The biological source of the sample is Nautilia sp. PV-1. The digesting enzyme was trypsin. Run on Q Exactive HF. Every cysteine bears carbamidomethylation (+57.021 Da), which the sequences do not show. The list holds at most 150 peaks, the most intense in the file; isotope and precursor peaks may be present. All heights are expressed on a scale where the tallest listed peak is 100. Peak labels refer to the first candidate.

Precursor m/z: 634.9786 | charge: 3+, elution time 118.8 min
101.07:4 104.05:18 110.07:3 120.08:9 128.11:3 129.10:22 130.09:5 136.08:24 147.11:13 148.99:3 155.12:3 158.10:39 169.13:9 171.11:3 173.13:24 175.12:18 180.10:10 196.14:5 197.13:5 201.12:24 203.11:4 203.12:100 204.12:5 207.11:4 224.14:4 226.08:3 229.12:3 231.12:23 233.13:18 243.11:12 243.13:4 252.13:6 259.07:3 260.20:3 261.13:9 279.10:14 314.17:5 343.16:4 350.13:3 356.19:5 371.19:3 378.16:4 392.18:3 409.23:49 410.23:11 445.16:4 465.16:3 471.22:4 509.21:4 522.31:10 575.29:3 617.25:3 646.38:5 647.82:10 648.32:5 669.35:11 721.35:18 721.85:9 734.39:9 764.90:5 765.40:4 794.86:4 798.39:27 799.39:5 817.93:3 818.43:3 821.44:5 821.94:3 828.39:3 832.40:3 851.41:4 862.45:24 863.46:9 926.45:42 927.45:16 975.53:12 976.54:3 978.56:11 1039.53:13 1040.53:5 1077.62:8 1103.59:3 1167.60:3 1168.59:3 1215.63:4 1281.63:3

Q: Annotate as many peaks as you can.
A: [(175.12, "y1"), (409.23, "y3"), (522.31, "y4"), (669.35, "y5"), (798.39, "y6"), (926.45, "y7"), (1039.53, "y8"), (1167.60, "y9"), (1281.63, "y10"), (231.12, "b2"), (509.21, "b4"), (734.39, "y6-CH4SO"), (862.45, "y7-CH4SO"), (975.53, "y8-CH4SO"), (1103.59, "y9-CH4SO"), (575.29, "y9-H2O++"), (828.39, "y13-NH3++"), (203.12, "a2"), (201.12, "internal-DI-CO"), (229.12, "internal-DI"), (233.13, "internal-M(+15.99)L-CO"), (243.11, "internal-NQ"), (261.13, "internal-M(+15.99)L"), (279.10, "internal-YD"), (343.16, "internal-DIN"), (356.19, "internal-INQ"), (371.19, "internal-IQE"), (378.16, "internal-VYD"), (392.18, "internal-YDI"), (471.22, "internal-DINQ"), (101.07, "imm. Q"), (104.05, "imm. M"), (110.07, "imm. H"), (136.08, "imm. Y"), (204.12, "a2 iso1"), (410.23, "y3 iso1"), (799.39, "y6 iso1"), (863.46, "y7-CH4SO iso1"), (927.45, "y7 iso1"), (976.54, "y8-CH4SO iso1"), (1040.53, "y8 iso1"), (1168.59, "y9 iso1")]

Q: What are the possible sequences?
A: MVYDINQIQEM(+15.99)LPHR
Probability correct: 99%
Runners-up: nothing close